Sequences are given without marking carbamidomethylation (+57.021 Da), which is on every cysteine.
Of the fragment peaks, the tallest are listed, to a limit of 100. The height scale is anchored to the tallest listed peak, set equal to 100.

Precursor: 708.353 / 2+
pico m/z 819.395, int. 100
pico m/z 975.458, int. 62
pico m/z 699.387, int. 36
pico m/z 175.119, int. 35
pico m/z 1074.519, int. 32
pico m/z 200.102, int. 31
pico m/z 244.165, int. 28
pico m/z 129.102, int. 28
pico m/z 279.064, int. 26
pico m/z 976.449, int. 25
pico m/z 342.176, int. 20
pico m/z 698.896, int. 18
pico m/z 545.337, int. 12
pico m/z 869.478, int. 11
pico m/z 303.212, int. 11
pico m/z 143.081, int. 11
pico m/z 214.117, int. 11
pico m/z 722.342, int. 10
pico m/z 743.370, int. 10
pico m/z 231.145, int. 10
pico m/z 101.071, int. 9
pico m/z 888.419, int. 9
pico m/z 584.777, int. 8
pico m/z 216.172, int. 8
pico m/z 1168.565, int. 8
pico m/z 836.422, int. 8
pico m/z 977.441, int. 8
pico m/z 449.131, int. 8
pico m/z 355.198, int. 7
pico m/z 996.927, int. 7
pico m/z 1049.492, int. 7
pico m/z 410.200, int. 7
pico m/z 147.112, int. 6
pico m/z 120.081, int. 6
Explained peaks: {"147.112": "y1", "244.165": "y2", "888.419": "y7", "975.458": "y8", "1074.519": "y9", "143.081": "b2", "214.117": "b3", "342.176": "b4", "129.102": "y1-H2O", "355.198": "y3-NH3", "101.071": "Q immonium"}
Best match: AAAQVSCDIQQPK (99%)
Modifications: only the fixed ones | Chemical formula: C58H98N18O21S | Cleavages seen: 7 of 12 | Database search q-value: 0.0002 | Species: Nasonia vitripennis | Residues whose order the peaks leave open: C7-Q11

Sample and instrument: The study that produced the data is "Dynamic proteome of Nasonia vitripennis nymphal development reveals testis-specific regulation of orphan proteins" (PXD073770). Organism of origin: Nasonia vitripennis. Proteomic profiling of heads, legs and testes of Nasonia vitripennis males across four successive pupal stages (white, red-eyed white, bicolor, black nymph), with a focus on testis differentiation. Each tissue and stage was sampled as three independent pools of 64 wasps. Digestion: trypsin. Instrument used: Q Exactive HF.